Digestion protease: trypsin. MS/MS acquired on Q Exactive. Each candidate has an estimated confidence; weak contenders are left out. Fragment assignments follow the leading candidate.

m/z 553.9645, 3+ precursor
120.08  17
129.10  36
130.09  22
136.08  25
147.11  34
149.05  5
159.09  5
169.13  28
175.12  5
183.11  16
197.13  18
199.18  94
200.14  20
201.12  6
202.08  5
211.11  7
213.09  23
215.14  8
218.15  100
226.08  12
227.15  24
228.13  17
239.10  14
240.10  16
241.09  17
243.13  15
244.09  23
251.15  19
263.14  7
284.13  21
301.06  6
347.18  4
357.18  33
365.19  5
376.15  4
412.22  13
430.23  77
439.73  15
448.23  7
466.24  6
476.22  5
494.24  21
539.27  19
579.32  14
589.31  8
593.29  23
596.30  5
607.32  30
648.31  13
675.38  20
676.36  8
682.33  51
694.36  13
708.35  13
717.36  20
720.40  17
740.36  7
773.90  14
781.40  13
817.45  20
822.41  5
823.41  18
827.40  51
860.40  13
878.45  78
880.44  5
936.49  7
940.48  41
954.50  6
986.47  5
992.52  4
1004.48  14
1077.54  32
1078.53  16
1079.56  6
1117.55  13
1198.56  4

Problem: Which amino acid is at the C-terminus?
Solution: That is lysine (K).

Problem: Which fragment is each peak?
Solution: 147.11 = y1 +K, 218.15 = y2 +A, 430.23 = y4 +PD, 593.29 = y5 +Y, 740.36 = y6 +F, 827.40 = y7 +S, 940.48 = y8 +L, 1077.54 = y9 +H, 539.27 = y9²⁺, 717.36 = y12²⁺ +ENI, 773.90 = y13²⁺ +L, 720.40 = b6, 129.10 = y1-H2O, 130.09 = y1-NH3, 200.14 = y2-H2O, 201.12 = y2-NH3, 412.22 = y4-H2O, 708.35 = y12-H2O²⁺, 607.32 = b10-NH3²⁺, 199.18 = a2, 213.09 = int. PD, 215.14 = int. LE-CO, 226.08 = int. EN-H2O, 243.13 = int. LE, 244.09 = int. EN, 251.15 = int. IH, 357.18 = int. LEN, 365.19 = int. NIH, 376.15 = int. YPD, 494.24 = int. ENIH, 120.08 = imm F, 136.08 = imm Y

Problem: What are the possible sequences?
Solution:
  ILENIHLSFYPDAK [99%]
Probable second peptide in the scan: INPVSFWSR/2 at m/z 553.29, with 175.12 = y1, 228.13 = b2, 448.23 = y3, 682.33 = y5, 781.40 = y6, 878.45 = y7